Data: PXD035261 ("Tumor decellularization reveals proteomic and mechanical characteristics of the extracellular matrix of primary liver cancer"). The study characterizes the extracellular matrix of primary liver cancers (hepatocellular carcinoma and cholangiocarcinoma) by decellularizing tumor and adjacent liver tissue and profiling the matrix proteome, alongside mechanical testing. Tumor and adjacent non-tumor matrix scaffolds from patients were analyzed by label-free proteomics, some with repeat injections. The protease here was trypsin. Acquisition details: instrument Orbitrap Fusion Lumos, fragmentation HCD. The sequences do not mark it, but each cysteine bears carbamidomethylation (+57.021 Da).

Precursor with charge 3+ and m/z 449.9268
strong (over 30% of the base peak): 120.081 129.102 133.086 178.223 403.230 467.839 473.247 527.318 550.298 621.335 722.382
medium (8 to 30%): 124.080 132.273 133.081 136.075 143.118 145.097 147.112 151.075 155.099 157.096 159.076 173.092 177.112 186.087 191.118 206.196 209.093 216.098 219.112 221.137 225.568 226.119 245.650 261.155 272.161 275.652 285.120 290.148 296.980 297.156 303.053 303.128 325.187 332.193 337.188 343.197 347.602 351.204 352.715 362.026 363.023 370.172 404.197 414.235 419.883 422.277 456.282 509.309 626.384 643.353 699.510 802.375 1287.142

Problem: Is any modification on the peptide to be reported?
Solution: Modifications to report: none.

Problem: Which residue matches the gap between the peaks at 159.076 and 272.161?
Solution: The gap equals 113.085 and corresponds to leucine or isoleucine (L/I), which has a residue mass of 113.084.

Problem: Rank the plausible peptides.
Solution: TGIIAAVTAFAANK
Confidence: probable

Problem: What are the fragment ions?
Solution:
y1 147.112
y2 261.155
y3 332.193
y4 403.230
y5 550.298
y5++ 275.652
y6 621.335
y7 722.382
b2 159.076
b3 272.161
b5 456.282
b6 527.318
b7 626.384
y1-H2O 129.102
b6-H2O 509.309
int. AFA 290.148
int. AAVT 343.197
imm(F) 120.081

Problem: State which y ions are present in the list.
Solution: y1, y2, y3, y4, y5, y6 and y7.